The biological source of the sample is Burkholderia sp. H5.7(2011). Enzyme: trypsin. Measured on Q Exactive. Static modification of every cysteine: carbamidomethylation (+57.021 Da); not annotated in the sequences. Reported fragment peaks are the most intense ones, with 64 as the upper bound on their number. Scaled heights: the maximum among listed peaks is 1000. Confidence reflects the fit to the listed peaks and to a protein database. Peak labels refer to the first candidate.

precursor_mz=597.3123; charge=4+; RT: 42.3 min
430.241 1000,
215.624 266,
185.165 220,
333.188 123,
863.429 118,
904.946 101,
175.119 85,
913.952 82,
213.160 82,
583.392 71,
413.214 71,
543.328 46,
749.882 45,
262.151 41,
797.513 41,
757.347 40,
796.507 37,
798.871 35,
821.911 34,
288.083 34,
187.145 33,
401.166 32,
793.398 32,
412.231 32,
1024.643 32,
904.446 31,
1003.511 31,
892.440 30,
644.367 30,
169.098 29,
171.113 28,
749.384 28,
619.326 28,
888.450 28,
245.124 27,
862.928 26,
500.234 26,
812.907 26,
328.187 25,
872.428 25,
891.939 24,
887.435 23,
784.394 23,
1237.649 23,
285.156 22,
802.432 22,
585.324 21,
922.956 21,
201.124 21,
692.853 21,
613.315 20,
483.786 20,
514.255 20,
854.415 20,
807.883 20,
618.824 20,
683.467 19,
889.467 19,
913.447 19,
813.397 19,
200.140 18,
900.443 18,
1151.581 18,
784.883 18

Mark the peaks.
175.119: y1 | 262.151: y2 | 333.188: y3 | 430.241: y4 | 215.624: y4^2 | 543.328: y5 | 644.367: y6 | 889.467: y9 | 1003.511: y10 | 213.160: b2 | 328.187: b3 | 500.234: b5 | 613.315: b6 | 618.824: b12^2 | 749.384: b14^2 | 245.124: y2-NH3 | 412.231: y4-H2O | 413.214: y4-NH3 | 862.928: b17-H2O^2 | 913.447: b18-H2O^2 | 185.165: a2 | 585.324: a6 | 169.098: internal PA | 171.113: internal GI | 288.083: internal DDG | 401.166: internal DDGI | 619.326: b12^2+i | 749.882: b14^2+i

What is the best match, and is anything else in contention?
LVDDGIKGMLGHFNSGTTIPASR
Probability: 0.99

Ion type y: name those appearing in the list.
y1, y2, y3, y4, y5, y6, y9 and y10.